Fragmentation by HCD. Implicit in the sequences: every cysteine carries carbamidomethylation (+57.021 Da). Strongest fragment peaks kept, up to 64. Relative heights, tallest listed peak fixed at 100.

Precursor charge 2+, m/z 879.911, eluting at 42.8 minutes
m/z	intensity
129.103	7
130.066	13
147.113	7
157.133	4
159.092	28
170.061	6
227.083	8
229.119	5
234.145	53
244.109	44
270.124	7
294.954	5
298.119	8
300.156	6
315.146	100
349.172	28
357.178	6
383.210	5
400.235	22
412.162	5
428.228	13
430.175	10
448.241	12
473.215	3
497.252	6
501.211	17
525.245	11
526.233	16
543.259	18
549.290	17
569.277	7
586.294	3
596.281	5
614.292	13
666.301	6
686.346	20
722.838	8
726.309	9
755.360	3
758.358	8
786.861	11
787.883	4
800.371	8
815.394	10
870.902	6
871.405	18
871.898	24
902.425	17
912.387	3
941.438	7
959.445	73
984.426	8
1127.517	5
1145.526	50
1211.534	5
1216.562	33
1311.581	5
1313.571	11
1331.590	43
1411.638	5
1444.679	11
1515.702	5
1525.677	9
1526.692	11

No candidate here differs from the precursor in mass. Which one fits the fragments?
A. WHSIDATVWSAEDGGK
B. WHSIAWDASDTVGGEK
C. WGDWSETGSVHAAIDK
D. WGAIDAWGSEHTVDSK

Option D. The counts of b and y ions that match are 3 for A, 2 for B, 6 for C and 26 for D.

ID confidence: near certain
Fragment assignments: {"y1-H2O": 129.103, "y1": 147.113, "imm. W": 159.092, "int(ID)": 229.119, "y2": 234.145, "b2": 244.109, "int(AID)": 300.156, "b3": 315.146, "y3": 349.172, "int(GAID)": 357.178, "a4": 400.235, "b4": 428.228, "int(DAWG)": 430.175, "y4": 448.241, "b5-H2O": 525.245, "b5": 543.259, "y5": 549.290, "b6-H2O": 596.281, "b6": 614.292, "y12(2+)": 666.301, "y6": 686.346, "y13(2+)": 722.838, "y14(2+)": 758.358, "y15(2+)": 786.861, "b7": 800.371, "y7": 815.394, "precursor-H2O(2+)": 870.902, "precursor-NH3(2+)": 871.405, "y8": 902.425, "y9-H2O": 941.438, "y9": 959.445, "y10-H2O": 1127.517, "y10": 1145.526, "y11": 1216.562, "b12": 1311.581, "y12-H2O": 1313.571, "y12": 1331.590, "y13": 1444.679, "y14": 1515.702, "b14": 1525.677, "b14 isotope": 1526.692}